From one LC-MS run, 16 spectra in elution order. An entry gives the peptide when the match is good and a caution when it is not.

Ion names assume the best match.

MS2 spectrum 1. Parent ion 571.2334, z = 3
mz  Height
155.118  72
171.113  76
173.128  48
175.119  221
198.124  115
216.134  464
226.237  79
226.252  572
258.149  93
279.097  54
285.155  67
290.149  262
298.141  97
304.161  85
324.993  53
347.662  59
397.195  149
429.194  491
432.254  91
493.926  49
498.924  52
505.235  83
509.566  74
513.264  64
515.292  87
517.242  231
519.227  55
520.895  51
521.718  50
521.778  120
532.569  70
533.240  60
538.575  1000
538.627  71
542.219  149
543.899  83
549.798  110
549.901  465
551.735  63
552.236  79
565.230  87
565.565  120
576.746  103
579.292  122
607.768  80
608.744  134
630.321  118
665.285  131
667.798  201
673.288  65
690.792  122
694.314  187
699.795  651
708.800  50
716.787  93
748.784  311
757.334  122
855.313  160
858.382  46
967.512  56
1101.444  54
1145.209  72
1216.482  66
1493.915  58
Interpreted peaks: {"175.119": "y1", "304.161": "y2", "432.254": "y3", "579.292": "y4", "290.149": "y4^2", "694.314": "y5", "347.662": "y5^2", "429.194": "y6^2", "1101.444": "y8", "1216.482": "y9", "608.744": "y9^2", "665.285": "y10^2", "748.784": "y11^2", "216.134": "b2", "855.313": "b7", "515.292": "y4-CH4SO", "258.149": "y4-CH4SO^2", "630.321": "y5-CH4SO", "397.195": "y6-CH4SO^2", "542.219": "y8-H2O^2", "576.746": "y9-CH4SO^2", "699.795": "y11-H3PO4^2", "716.787": "y11-CH4SO^2", "198.124": "b2-H2O", "285.155": "b3-H3PO4", "513.264": "b5-H3PO4", "757.334": "b7-H3PO4", "538.575": "precursor-H3PO4^3", "549.901": "precursor-CH4SO^3", "565.230": "precursor-H2O^3", "565.565": "precursor-NH3^3", "279.097": "int(DY)"}
Call: SKS[+79.9663]LDEDYDM[+15.9949]KER
Chance of being right: 98%
Alternatives: none

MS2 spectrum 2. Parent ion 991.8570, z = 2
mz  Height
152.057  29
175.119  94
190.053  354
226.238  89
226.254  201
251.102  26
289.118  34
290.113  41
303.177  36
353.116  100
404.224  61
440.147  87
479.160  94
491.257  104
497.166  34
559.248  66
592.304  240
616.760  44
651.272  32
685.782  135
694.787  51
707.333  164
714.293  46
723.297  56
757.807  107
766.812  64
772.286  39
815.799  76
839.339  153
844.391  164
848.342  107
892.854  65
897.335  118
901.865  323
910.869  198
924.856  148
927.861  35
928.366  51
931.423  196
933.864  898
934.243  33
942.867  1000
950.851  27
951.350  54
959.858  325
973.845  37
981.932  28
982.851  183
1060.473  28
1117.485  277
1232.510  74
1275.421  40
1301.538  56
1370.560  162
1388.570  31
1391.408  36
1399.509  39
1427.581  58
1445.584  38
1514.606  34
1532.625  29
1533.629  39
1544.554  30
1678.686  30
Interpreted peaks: {"175.119": "y1", "303.177": "y2", "404.224": "y3", "491.257": "y4", "592.304": "y5", "707.333": "y6", "844.391": "y7", "931.423": "y8", "1060.473": "y9", "1117.485": "y10", "559.248": "y10^2", "1232.510": "y11", "616.760": "y11^2", "1399.509": "y12", "772.286": "y14^2", "815.799": "y15^2", "897.335": "y16^2", "190.053": "b1", "353.116": "b2", "440.147": "b3", "497.166": "b4", "1391.408": "b12", "1301.538": "y12-H3PO4", "651.272": "y12-H3PO4^2", "1388.570": "y13-H3PO4", "694.787": "y13-H3PO4^2", "1445.584": "y14-H3PO4", "723.297": "y14-H3PO4^2", "1532.625": "y15-H3PO4", "766.812": "y15-H3PO4^2", "848.342": "y16-H3PO4^2", "289.118": "b2-CH4SO", "479.160": "b4-H2O", "942.867": "precursor-H3PO4^2", "959.858": "precursor-CH4SO^2", "982.851": "precursor-H2O^2", "251.102": "int(YS)", "1533.629": "y15-H3PO4 isotope"}
Call: [+42.0106]-M[+15.9949]YSGSS[+79.9663]DGESHDTSTQR
Chance of being right: 99%
Alternatives: none

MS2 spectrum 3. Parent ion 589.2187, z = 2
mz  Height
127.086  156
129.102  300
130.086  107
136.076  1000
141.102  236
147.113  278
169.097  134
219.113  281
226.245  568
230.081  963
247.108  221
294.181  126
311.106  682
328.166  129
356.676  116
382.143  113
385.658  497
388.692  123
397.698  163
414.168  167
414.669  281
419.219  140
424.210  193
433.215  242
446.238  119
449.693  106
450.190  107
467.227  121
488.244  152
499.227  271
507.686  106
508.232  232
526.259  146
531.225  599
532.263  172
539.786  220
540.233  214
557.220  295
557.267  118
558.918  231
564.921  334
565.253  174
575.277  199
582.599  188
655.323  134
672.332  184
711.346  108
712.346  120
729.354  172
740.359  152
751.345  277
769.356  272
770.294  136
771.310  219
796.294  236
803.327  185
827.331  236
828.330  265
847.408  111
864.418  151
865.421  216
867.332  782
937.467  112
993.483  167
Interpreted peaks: {"147.113": "y1", "294.181": "y2", "796.294": "y6", "867.332": "y7", "507.686": "y8^2", "311.106": "b2", "382.143": "b3", "129.102": "y1-H2O", "130.086": "y1-NH3", "769.356": "y7-H3PO4", "247.108": "b2-CH4SO", "540.233": "precursor-H3PO4^2", "557.220": "precursor-CH4SO^2", "136.076": "imm Y"}
Call: YM[+15.9949]ASM[+15.9949]S[+79.9663]TFK
Chance of being right: 55%
Alternatives: YM[+15.9949]AS[+79.9663]M[+15.9949]STFK (25%); YM[+15.9949]ASM[+15.9949]ST[+79.9663]FK (20%)

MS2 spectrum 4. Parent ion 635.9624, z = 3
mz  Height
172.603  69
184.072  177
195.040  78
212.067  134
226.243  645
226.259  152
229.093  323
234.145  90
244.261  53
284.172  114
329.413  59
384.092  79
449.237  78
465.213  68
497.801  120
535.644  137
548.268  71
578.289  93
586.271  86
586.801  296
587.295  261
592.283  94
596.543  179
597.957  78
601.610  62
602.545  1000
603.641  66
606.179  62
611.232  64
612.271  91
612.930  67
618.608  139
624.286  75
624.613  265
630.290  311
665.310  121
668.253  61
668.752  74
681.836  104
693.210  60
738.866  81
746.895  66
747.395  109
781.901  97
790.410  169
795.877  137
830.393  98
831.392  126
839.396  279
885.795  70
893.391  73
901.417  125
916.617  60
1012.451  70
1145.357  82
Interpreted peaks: {"284.172": "y2", "497.801": "y8^2", "681.836": "y11^2", "738.866": "y12^2", "795.877": "y13^2", "839.396": "y14^2", "229.093": "b2", "746.895": "y13-H3PO4^2", "790.410": "y14-H3PO4^2", "830.393": "y14-H2O^2", "212.067": "b2-NH3", "831.392": "b15-H3PO4^2", "630.290": "precursor-NH3^3", "747.395": "y13-H3PO4^2 isotope"}
Call: NNSNNSNS[+79.9663]PHHLLLHK
Chance of being right: 70%
Alternatives: NNSNNS[+79.9663]NSPHHLLLHK (15%)

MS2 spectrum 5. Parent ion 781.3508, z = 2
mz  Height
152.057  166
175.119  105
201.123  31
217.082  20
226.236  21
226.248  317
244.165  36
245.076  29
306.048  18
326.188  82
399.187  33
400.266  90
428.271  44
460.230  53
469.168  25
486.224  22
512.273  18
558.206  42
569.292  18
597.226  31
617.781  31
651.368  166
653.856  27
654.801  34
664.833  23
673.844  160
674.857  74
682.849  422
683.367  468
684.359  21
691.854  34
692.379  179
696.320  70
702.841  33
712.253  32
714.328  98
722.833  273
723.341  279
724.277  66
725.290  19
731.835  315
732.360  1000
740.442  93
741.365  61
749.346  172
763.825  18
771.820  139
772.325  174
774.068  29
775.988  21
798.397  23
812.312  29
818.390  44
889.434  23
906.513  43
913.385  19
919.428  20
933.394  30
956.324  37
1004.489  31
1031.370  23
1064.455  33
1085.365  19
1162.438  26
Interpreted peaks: {"175.119": "y1", "400.266": "y3", "740.442": "y7", "1004.489": "y9", "558.206": "b4", "1162.438": "b10", "889.434": "y8-H2O", "906.513": "y9-H3PO4", "460.230": "b4-H3PO4", "724.277": "b6-H3PO4", "1064.455": "b10-H3PO4", "732.360": "precursor-H3PO4^2"}
Call: SFRS[+79.9663]PS[+79.9663]PSGVPKR
Chance of being right: 60%
Alternatives: S[+79.9663]FRSPS[+79.9663]PSGVPKR (30%)

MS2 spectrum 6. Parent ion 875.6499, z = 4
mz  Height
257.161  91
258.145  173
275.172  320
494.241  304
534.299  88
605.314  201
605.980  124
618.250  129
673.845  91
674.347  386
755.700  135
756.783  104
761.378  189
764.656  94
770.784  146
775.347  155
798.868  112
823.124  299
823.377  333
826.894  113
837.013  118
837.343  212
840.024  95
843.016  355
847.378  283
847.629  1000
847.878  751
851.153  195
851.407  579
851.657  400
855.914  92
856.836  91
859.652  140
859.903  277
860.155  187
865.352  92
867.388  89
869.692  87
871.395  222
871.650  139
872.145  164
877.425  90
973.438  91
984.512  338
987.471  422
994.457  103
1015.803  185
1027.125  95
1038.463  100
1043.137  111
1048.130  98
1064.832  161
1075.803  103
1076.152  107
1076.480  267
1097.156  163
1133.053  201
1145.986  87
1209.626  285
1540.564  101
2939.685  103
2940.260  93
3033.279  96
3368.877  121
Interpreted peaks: {"275.172": "y2", "984.512": "y8", "1209.626": "y10", "605.314": "y10^2", "673.845": "y11^2", "1133.053": "y18^2", "755.700": "y18^3", "1048.130": "y26^3", "1097.156": "y27^3", "847.378": "y28^4", "618.250": "b11^2", "1145.986": "b19^2", "1075.803": "b27^3", "257.161": "y2-H2O", "258.145": "y2-NH3", "775.347": "b8-H3PO4", "851.153": "precursor-H3PO4^4", "859.652": "precursor-CH4SO^4", "871.395": "precursor-NH3^4", "847.629": "y28^4 isotope", "847.878": "y28^4 2nd isotope", "851.407": "precursor-H3PO4^4 isotope", "851.657": "precursor-H3PO4^4 2nd isotope", "859.903": "precursor-CH4SO^4 isotope", "860.155": "precursor-CH4SO^4 2nd isotope", "871.650": "precursor-NH3^4 isotope"}
Call: LPFGGSM[+15.9949]S[+79.9663]PHQPQQHQYHHPQPQQQIDQK
Chance of being right: 65%
Alternatives: LPFGGS[+79.9663]M[+15.9949]SPHQPQQHQYHHPQPQQQIDQK (20%)

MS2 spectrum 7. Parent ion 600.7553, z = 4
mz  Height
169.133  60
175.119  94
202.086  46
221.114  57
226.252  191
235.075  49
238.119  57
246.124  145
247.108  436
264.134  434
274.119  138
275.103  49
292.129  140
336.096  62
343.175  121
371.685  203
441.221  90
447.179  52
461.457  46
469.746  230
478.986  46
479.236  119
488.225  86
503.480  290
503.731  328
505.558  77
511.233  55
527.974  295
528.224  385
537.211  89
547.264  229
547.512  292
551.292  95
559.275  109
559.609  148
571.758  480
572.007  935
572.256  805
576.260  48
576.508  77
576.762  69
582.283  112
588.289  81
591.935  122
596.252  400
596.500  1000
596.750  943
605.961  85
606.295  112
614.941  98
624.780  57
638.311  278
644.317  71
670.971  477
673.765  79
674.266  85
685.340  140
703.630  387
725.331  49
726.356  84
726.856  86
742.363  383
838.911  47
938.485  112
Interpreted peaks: {"175.119": "y1", "441.221": "y3", "221.114": "y3^2", "588.289": "y4", "685.340": "y5", "343.175": "y5^2", "742.363": "y6", "371.685": "y6^2", "938.485": "y8", "469.746": "y8^2", "591.935": "y14^3", "703.630": "y17^3", "527.974": "y17^4", "292.129": "b2", "725.331": "y6-NH3", "274.119": "b2-H2O", "275.103": "b2-NH3", "264.134": "a2", "576.260": "precursor-H3PO4^4", "596.252": "precursor-H2O^4", "596.500": "precursor-NH3^4", "336.096": "int(PAS[+79.9663])", "511.233": "int(PFHE)", "572.256": "int(DRYH)", "528.224": "y17^4 isotope", "576.508": "precursor-H3PO4^4 isotope", "576.762": "precursor-H3PO4^4 2nd isotope", "596.750": "precursor-NH3^4 isotope"}
Call: QYPAS[+79.9663]PDRYHS[+79.9663]PVGPFHER
Chance of being right: 80%
Alternatives: QYPAS[+79.9663]PDRY[+79.9663]HSPVGPFHER (5%)

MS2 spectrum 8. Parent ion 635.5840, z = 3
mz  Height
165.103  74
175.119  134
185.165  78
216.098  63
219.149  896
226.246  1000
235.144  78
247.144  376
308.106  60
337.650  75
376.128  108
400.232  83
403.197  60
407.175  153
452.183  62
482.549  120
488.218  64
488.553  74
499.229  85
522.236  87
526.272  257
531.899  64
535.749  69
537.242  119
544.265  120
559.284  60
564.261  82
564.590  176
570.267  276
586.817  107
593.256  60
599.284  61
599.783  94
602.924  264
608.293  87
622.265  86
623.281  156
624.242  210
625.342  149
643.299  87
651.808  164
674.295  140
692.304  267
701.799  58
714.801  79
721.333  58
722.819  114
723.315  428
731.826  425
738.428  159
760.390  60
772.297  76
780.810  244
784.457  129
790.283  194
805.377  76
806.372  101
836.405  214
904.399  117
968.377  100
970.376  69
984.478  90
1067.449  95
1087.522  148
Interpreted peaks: {"175.119": "y1", "522.236": "y4", "623.281": "y5", "790.283": "y6", "452.183": "y7^2", "247.144": "b2", "407.175": "b3", "622.265": "b5", "721.333": "b6", "559.284": "y5-CH4SO", "692.304": "y6-H3PO4", "403.197": "y7-H3PO4^2", "593.256": "y10-H3PO4^2", "780.810": "y13-H3PO4^2", "904.399": "b8-H3PO4", "219.149": "a2", "602.924": "precursor-H3PO4^3", "376.128": "int(C[+57.0215]SQ)"}
Call: VFC[+57.0215]SQVS[+79.9663]NLS[+79.9663]TEM[+15.9949]AR
Chance of being right: 99%
Alternatives: none

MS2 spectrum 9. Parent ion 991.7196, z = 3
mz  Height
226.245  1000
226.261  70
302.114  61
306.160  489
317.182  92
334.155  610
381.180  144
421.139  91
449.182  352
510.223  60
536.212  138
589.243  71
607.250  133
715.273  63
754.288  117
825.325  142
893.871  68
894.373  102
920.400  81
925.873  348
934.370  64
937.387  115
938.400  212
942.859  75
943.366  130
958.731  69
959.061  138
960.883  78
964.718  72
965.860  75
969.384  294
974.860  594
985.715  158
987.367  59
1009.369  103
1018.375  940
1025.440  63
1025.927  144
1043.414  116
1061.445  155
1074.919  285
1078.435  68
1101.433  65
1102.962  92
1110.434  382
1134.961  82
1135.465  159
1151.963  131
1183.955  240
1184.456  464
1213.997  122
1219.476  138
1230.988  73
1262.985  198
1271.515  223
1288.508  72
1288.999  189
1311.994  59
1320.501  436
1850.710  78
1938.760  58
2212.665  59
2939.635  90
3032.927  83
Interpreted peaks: {"381.180": "y3", "510.223": "y4", "974.860": "y16^2", "1018.375": "y17^2", "1074.919": "y18^2", "1110.434": "y19^2", "1183.955": "y20^2", "1219.476": "y21^2", "1262.985": "y22^2", "1320.501": "y23^2", "334.155": "b2", "449.182": "b3", "536.212": "b4", "607.250": "b5", "754.288": "b6", "825.325": "b7", "938.400": "b8", "1025.440": "b9", "317.182": "y3-CH4SO", "925.873": "y16-H3PO4^2", "942.859": "y16-CH4SO^2", "965.860": "y16-H2O^2", "969.384": "y17-H3PO4^2", "1009.369": "y17-H2O^2", "1025.927": "y18-H3PO4^2", "1061.445": "y19-H3PO4^2", "1078.435": "y19-CH4SO^2", "1101.433": "y19-H2O^2", "1134.961": "y20-H3PO4^2", "1213.997": "y22-H3PO4^2", "1230.988": "y22-CH4SO^2", "1271.515": "y23-H3PO4^2", "1288.508": "y23-CH4SO^2", "1311.994": "y23-NH3^2", "589.243": "b5-H2O", "920.400": "b8-H2O", "306.160": "a2", "959.061": "precursor-H3PO4^3", "985.715": "precursor-H2O^3", "302.114": "int(WD)", "421.139": "int(DSAM[+15.9949])", "943.366": "y16-CH4SO^2 isotope", "1135.465": "y20-H3PO4^2 isotope", "1184.456": "y20^2 isotope", "1288.999": "y23-CH4SO^2 isotope"}
Call: FWDSAM[+15.9949]ALSPNEDGDETRS[+79.9663]EEESM[+15.9949]K
Chance of being right: 65%
Alternatives: FWDSAM[+15.9949]ALSPNEDGDET[+79.9663]RSEEESM[+15.9949]K (25%)

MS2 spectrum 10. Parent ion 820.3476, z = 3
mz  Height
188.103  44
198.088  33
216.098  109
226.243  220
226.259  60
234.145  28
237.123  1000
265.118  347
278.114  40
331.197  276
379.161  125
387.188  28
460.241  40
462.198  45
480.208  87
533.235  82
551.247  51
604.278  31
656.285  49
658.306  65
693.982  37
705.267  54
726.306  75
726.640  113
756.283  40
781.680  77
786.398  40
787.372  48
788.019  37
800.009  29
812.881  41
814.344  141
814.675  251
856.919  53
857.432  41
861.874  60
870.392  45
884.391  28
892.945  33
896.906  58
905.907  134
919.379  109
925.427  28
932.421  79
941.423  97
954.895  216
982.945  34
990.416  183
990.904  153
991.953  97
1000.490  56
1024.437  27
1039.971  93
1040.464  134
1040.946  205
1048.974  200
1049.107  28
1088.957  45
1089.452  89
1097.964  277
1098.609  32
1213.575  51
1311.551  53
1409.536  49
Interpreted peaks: {"234.145": "y2", "331.197": "y3", "460.241": "y4", "756.283": "y6", "1409.536": "y12", "705.267": "y12^2", "861.874": "y15^2", "919.379": "y16^2", "954.895": "y17^2", "990.416": "y18^2", "1040.946": "y19^2", "1097.964": "y20^2", "265.118": "b2", "379.161": "b3", "480.208": "b4", "551.247": "b5", "658.306": "y6-H3PO4", "786.398": "y7-H3PO4", "857.432": "y8-H3PO4", "1024.437": "y9-H3PO4", "1311.551": "y12-H3PO4", "812.881": "y15-H3PO4^2", "870.392": "y16-H3PO4^2", "905.907": "y17-H3PO4^2", "941.423": "y18-H3PO4^2", "991.953": "y19-H3PO4^2", "1048.974": "y20-H3PO4^2", "1088.957": "y20-H2O^2", "1089.452": "y20-NH3^2", "462.198": "b4-H2O", "533.235": "b5-H2O", "604.278": "b6-H2O", "237.123": "a2", "814.344": "precursor-H2O^3", "814.675": "precursor-NH3^3", "188.103": "int(NT-CO)", "198.088": "int(NT-H2O)", "216.098": "int(NT)", "278.114": "int(YN)", "387.188": "int(ADSL)"}
Call: TYNTAADSLLGETS[+79.9663]AKS[+79.9663]EEPSK
Chance of being right: 80%
Alternatives: TYNTAADSLLGET[+79.9663]SAKS[+79.9663]EEPSK (15%)

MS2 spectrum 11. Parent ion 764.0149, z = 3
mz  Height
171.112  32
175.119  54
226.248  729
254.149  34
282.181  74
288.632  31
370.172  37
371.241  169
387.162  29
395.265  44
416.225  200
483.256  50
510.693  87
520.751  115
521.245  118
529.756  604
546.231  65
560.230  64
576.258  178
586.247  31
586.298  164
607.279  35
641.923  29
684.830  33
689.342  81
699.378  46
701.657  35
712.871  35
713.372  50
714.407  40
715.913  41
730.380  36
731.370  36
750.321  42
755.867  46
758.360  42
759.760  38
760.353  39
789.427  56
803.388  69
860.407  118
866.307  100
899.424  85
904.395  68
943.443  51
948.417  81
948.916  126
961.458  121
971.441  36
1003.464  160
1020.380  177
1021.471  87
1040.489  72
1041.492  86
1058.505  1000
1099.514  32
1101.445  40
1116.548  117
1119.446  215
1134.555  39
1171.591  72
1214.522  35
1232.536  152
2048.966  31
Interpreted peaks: {"175.119": "y1", "416.225": "y4", "576.258": "y5", "288.632": "y5^2", "689.342": "y6", "803.388": "y7", "860.407": "y8", "961.458": "y9", "1058.505": "y10", "529.756": "y10^2", "1171.591": "y11", "586.298": "y11^2", "712.871": "y14^2", "387.162": "b6", "866.307": "b10", "1020.380": "b12", "1119.446": "b13", "1232.536": "b14", "943.443": "y9-H2O", "1040.489": "y10-H2O", "1041.492": "y10-NH3", "520.751": "y10-H2O^2", "521.245": "y10-NH3^2", "1021.471": "b13-H3PO4", "1101.445": "b13-H2O", "1134.555": "b14-H3PO4", "1214.522": "b14-H2O", "254.149": "int(PGV)", "370.172": "int(PTGN)", "483.256": "int(PTGNI)", "713.372": "y14^2 isotope"}
Call: GGGSGATS[+79.9663]PNPGVLPTGNIC[+57.0215]PSGR
Chance of being right: 80%
Alternatives: GGGSGAT[+79.9663]SPNPGVLPTGNIC[+57.0215]PSGR (15%)

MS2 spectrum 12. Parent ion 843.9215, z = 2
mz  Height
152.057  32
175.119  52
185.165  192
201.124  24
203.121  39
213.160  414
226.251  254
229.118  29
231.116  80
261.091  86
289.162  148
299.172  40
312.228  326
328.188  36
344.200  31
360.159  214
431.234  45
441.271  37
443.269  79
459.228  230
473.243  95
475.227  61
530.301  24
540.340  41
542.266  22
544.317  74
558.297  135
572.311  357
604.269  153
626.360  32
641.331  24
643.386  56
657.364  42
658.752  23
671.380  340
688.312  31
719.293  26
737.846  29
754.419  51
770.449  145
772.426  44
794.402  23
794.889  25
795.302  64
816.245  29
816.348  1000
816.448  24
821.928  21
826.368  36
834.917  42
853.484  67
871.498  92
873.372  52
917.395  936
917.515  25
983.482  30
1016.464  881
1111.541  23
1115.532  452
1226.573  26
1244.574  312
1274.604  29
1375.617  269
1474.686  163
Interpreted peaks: {"175.119": "y1", "289.162": "y2", "475.227": "y4", "604.269": "y5", "719.293": "y6", "816.348": "y7", "917.395": "y8", "1016.464": "y9", "1115.532": "y10", "1244.574": "y11", "1375.617": "y12", "688.312": "y12^2", "1474.686": "y13", "737.846": "y13^2", "213.160": "b2", "312.228": "b3", "443.269": "b4", "572.311": "b5", "671.380": "b6", "770.449": "b7", "871.498": "b8", "1226.573": "y11-H2O", "853.484": "b8-H2O", "185.165": "a2", "544.317": "a5", "643.386": "a6", "834.917": "precursor-H2O^2", "201.124": "int(VT)", "203.121": "int(VM-CO)", "229.118": "int(EV)", "231.116": "int(VM)", "261.091": "int(ME)", "328.188": "int(EVV)", "344.200": "int(IVM)", "360.159": "int(VME)", "459.228": "int(VMEV)", "473.243": "int(IVME)"}
Call: VIVMEVVTPDEADNR
Chance of being right: 99%
Alternatives: none

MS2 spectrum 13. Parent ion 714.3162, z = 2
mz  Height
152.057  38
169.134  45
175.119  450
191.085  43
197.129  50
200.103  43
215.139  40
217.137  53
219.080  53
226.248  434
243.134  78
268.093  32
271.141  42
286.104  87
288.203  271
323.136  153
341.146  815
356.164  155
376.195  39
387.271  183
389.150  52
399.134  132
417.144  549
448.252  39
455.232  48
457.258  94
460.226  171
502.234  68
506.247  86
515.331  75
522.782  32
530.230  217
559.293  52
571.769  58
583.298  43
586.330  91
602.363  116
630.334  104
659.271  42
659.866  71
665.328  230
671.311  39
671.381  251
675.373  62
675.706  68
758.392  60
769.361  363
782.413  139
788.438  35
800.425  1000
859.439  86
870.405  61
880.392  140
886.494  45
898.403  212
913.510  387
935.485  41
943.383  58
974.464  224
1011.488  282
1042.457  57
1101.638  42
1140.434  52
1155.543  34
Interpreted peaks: {"175.119": "y1", "288.203": "y2", "387.271": "y3", "515.331": "y4", "602.363": "y5", "769.361": "y6", "898.403": "y7", "1011.488": "y8", "506.247": "y8^2", "571.769": "y9^2", "286.104": "b3", "417.144": "b4", "530.230": "b5", "659.271": "b6", "1140.434": "b10", "671.381": "y6-H3PO4", "800.425": "y7-H3PO4", "880.392": "y7-H2O", "913.510": "y8-H3PO4", "457.258": "y8-H3PO4^2", "522.782": "y9-H3PO4^2", "268.093": "b3-H2O", "399.134": "b4-H2O", "943.383": "b9-H3PO4", "1042.457": "b10-H3PO4", "1155.543": "b11-H3PO4", "389.150": "a4", "502.234": "a5", "665.328": "precursor-H3PO4^2", "191.085": "int(SM-CO)", "215.139": "int(LE-CO)", "219.080": "int(SM)", "243.134": "int(LE)"}
Call: [-17.0265]-QSSMLES[+79.9663]SQVIR
Chance of being right: 90%
Alternatives: [-17.0265]-QSSMLESS[+79.9663]QVIR (5%)

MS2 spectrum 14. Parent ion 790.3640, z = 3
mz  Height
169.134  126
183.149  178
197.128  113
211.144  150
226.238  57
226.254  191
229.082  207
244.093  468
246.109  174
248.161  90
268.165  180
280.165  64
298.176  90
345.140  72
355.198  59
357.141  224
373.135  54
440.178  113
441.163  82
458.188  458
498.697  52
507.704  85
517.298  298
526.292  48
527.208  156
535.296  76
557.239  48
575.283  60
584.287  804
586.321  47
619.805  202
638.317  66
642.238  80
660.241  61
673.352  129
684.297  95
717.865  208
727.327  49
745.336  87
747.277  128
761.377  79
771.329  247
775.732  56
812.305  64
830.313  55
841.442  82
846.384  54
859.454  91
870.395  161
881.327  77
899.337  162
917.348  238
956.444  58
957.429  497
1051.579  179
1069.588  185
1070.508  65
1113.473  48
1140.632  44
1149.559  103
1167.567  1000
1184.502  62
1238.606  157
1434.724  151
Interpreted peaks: {"248.161": "y2", "517.298": "y5", "684.297": "y6", "771.329": "y7", "870.395": "y8", "957.429": "y9", "1070.508": "y10", "1167.567": "y11", "584.287": "y11^2", "1238.606": "y12", "619.805": "y12^2", "1434.724": "y14", "717.865": "y14^2", "761.377": "y15^2", "956.444": "y19^2", "229.082": "b2", "357.141": "b3", "458.188": "b4", "660.241": "b6", "747.277": "b7", "586.321": "y6-H3PO4", "673.352": "y7-H3PO4", "859.454": "y9-H3PO4", "1069.588": "y11-H3PO4", "1149.559": "y11-H2O", "535.296": "y11-H3PO4^2", "575.283": "y11-H2O^2", "1140.632": "y12-H3PO4", "440.178": "b4-H2O", "441.163": "b4-NH3", "527.208": "b5-H2O", "642.238": "b6-H2O", "830.313": "b8-H2O", "917.348": "b9-H2O", "1113.473": "b11-H2O", "1184.502": "b12-H2O", "169.134": "int(PV-CO)", "183.149": "int(PL-CO)", "197.128": "int(PV)", "211.144": "int(PL)", "244.093": "int(DQ)", "268.165": "int(PVA)", "280.165": "int(PLS-H2O)", "298.176": "int(PLS)", "345.140": "int(DQT)", "355.198": "int(SPVA)"}
Call: [+42.0106]-ADQTSDSTSPVAPLSVSS[+79.9663]PTATK
Chance of being right: 98%
Alternatives: none

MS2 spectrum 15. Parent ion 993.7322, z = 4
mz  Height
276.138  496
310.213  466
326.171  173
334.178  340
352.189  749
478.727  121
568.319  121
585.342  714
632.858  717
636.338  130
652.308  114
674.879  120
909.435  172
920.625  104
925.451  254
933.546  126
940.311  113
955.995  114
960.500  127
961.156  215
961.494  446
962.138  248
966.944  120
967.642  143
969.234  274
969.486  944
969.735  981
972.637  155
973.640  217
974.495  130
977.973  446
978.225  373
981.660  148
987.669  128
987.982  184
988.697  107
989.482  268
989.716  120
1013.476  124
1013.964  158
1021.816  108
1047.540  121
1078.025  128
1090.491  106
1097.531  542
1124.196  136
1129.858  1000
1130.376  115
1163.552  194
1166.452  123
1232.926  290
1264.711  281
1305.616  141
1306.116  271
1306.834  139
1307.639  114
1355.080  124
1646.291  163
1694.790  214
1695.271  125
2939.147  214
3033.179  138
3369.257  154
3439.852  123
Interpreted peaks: {"636.338": "y6", "933.546": "y9", "1264.711": "y12", "632.858": "y12^2", "909.435": "y18^2", "977.973": "y19^2", "652.308": "y19^3", "1013.476": "y20^2", "1129.858": "y32^3", "1232.926": "y35^3", "276.138": "b2", "585.342": "b5", "1078.025": "b19^2", "674.879": "y13-NH3^2", "568.319": "b5-NH3", "1097.531": "b20-H2O^2", "1305.616": "b25-H3PO4^2", "969.234": "precursor-H3PO4^4", "989.482": "precursor-NH3^4", "310.213": "int(PLV)", "326.171": "int(PID)", "969.486": "precursor-H3PO4^4 isotope", "969.735": "precursor-H3PO4^4 2nd isotope", "1306.116": "b25-H3PO4^2 isotope"}
Call: M[+15.9949]KPLVPIDYSTEEQEAVAHGGS[+79.9663]GNTPPHLALAAEFAK
Chance of being right: 30%
Alternatives: M[+15.9949]KPLVPIDYSTEEQEAVAHGGSGNT[+79.9663]PPHLALAAEFAK (30%)

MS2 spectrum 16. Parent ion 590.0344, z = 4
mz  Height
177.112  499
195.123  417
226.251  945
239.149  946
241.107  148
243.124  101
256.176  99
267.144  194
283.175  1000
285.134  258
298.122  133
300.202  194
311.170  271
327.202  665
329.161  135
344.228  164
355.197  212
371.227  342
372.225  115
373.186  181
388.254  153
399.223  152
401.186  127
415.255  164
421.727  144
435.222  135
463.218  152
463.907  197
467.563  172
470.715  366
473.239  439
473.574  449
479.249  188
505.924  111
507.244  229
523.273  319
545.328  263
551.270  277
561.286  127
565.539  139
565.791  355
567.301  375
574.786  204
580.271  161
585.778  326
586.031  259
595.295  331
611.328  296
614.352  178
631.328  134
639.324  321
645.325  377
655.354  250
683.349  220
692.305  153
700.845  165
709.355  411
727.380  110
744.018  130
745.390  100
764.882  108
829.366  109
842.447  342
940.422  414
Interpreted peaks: {"545.328": "y5", "940.422": "y8", "470.715": "y8^2", "764.882": "y13^2", "692.305": "b5", "829.366": "b6", "645.325": "b10^2", "709.355": "b11^2", "473.239": "b11^3", "614.352": "y6-H3PO4", "745.390": "y7-H3PO4", "842.447": "y8-H3PO4", "421.727": "y8-H3PO4^2", "373.186": "b3-H2O", "580.271": "b9-NH3^2", "700.845": "b11-NH3^2", "565.539": "precursor-H3PO4^4", "585.778": "precursor-NH3^4", "399.223": "int(PTTV)", "473.574": "b11^3 isotope", "565.791": "precursor-H3PO4^4 isotope", "586.031": "precursor-NH3^4 isotope"}
Call: KFDWDHPLHLQPMS[+79.9663]PTTVK
Chance of being right: 90%
Alternatives: none

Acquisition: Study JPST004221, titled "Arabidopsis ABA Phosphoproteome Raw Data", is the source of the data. The biological material was derived from Arabidopsis thaliana. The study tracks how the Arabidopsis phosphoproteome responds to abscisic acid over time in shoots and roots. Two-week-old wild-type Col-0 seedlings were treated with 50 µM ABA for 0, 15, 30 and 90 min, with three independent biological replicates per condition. The sample: strain: Col-0; genotype: wild type; material: root; treatment: abscisic acid (ABA); dose: 50 µM; time: 0 min; extract: phosphopeptide enrichment (HAMMOC). Proteins were cut into peptides with trypsin. MS/MS on Q Exactive, fragmentation by HCD.